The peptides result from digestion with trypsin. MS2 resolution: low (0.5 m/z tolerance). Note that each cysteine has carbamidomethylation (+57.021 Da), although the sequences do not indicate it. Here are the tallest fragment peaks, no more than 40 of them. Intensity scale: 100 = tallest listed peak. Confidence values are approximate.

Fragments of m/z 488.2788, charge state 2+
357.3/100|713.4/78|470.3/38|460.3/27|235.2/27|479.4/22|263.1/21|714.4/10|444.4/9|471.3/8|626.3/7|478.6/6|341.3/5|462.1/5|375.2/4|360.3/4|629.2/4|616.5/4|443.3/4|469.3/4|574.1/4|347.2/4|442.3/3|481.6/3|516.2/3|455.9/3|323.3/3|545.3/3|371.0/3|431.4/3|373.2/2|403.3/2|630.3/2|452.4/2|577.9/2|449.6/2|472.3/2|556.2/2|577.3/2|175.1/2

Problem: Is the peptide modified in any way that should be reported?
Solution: None.

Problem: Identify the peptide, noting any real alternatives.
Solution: DFPGVLSLK [99%]

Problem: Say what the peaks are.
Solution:
357.3: y7^2+
713.4: y7
460.3: y4
235.2: a2
479.4: prec-H2O^2+
263.1: b2
714.4: y7 isotope
616.5: y6
443.3: y4-NH3
347.2: y3
442.3: y4-H2O
516.2: b5

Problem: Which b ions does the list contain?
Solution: b2 and b5.

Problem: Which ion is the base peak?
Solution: The identity of the m/z 357.3 peak is y7^2+: the last 7 residues (PGVLSLK), charge 2+.

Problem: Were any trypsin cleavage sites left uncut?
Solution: Missed sites: 0.